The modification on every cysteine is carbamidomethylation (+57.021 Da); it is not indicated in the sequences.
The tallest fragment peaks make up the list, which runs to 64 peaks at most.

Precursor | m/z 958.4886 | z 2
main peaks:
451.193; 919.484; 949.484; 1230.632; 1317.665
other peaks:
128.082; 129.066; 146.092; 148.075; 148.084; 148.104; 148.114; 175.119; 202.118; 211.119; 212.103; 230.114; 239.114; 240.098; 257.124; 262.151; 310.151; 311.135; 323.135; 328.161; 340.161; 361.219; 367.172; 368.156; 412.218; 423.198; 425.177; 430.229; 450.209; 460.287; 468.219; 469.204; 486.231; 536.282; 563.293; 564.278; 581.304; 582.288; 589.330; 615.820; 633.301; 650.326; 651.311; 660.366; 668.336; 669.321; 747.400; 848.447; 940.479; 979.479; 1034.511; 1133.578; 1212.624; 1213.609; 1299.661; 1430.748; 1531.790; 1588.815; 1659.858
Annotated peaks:
1230.632 y(10)
615.820 y(10)++
1588.815 y(13)
1659.858 y(14)
257.124 b(2)
328.161 b(3)
979.479 b(8)
848.447 y(7)-H2O
919.484 y(8)-H2O
1212.624 y(10)-H2O
1213.609 y(10)-NH3
239.114 b(2)-H2O
240.098 b(2)-NH3
310.151 b(3)-H2O
311.135 b(3)-NH3
949.484 precursor-H2O++
Sequences that fit:
1. QQAVCVRHAFKHYGSK, 0.90
PTMs: only the fixed ones
Monoisotopic mass: 1914.9635 Da
Error: -0.5 ppm
Backbone bonds with an ion: 4 of 15
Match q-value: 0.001
Neutral mass: 1914.963 Da
Residues the ladder does not order: V4-V6, R7-H8, A9-K16

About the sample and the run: The protein sample was treated with trypsin for digestion. Acquired on Orbitrap Fusion.